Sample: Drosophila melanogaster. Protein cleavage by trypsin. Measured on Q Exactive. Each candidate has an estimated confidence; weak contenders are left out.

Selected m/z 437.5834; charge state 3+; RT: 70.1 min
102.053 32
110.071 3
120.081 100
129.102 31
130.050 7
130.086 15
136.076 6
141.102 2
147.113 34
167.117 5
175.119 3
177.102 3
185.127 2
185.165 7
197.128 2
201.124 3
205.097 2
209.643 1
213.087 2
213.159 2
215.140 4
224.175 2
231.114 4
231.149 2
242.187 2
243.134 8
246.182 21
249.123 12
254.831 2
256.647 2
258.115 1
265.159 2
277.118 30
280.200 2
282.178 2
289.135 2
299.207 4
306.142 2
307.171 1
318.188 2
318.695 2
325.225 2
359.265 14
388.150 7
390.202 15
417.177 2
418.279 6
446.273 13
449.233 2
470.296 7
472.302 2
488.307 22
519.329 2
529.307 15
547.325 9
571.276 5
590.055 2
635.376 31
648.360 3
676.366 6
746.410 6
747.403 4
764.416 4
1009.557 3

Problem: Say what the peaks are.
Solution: 147.11 (y1 +K), 246.18 (y2 +V), 359.27 (y3 +L), 488.31 (y4 +E), 635.38 (y5 +F), 318.19 (y5^2), 764.42 (y6 +E), 242.19 (b2 +KL), 299.21 (b3 +G), 446.27 (b4 +F), 547.33 (b5 +T), 676.37 (b6 +E), 129.10 (y1-H2O), 130.09 (y1-NH3), 470.30 (y4-H2O), 746.41 (y6-H2O), 224.18 (b2-H2O), 282.18 (b3-NH3), 141.10 (b3-H2O^2), 529.31 (b5-H2O), 265.16 (b5-H2O^2), 418.28 (a4), 519.33 (a5), 177.10 (int GF-CO), 185.17 (int LV-CO), 205.10 (int GF), 213.16 (int LV), 215.14 (int EL-CO), 231.11 (int FT-H2O), 243.13 (int EL), 249.12 (int FT), 277.12 (int EF), 306.14 (int GFT), 390.20 (int FEL), 120.08 (imm(F))

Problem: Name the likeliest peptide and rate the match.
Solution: KLGFTEFELVK [very high]